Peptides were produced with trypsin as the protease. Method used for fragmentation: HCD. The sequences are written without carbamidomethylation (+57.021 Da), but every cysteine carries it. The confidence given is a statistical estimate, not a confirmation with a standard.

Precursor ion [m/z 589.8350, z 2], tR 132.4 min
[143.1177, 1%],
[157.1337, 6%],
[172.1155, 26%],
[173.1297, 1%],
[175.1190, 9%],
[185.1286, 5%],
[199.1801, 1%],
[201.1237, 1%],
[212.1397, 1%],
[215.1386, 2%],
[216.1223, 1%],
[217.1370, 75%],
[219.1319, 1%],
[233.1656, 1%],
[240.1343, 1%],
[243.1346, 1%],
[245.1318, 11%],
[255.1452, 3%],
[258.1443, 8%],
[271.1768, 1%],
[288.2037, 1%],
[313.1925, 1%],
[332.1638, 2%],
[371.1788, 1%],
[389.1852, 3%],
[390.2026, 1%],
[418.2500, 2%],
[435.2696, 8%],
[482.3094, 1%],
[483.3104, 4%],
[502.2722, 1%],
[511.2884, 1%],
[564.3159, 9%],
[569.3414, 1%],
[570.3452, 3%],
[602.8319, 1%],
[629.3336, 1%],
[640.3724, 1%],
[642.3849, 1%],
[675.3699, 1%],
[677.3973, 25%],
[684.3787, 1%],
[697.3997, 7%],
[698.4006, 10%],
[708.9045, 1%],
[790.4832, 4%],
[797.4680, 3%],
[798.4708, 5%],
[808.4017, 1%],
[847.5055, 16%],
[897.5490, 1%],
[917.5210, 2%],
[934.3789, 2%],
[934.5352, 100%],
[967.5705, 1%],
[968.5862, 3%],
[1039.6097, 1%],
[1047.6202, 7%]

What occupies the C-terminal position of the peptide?
Arginine, i.e. R.

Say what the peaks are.
y1: 175.1190
y2: 288.2037
y3: 435.2696
y4: 564.3159
y5: 677.3973
y6: 790.4832
y7: 847.5055
y8: 934.5352
y9: 1047.6202
b2: 245.1318
b3: 332.1638
b4: 389.1852
b5: 502.2722
y2-NH3: 271.1768
b4-H2O: 371.1788
a2: 217.1370
internal IS-CO: 173.1297
internal IS: 201.1237
internal LE-CO: 215.1386
internal ISG-H2O: 240.1343
internal LE: 243.1346
internal ISG: 258.1443
internal LEF: 390.2026

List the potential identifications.
  MISGILEFLR	0.99

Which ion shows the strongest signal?
The annotation at m/z 934.5352 is y8, which stands for the last 8 residues (SGILEFLR), charge 1+.

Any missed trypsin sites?
Zero missed sites.

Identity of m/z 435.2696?
The ion y3 gives the peak at m/z 435.2696; it corresponds to the last 3 residues (FLR), charge 1+.

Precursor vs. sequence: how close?
Theory gives m/z 589.8337; the error is then +2.1 ppm.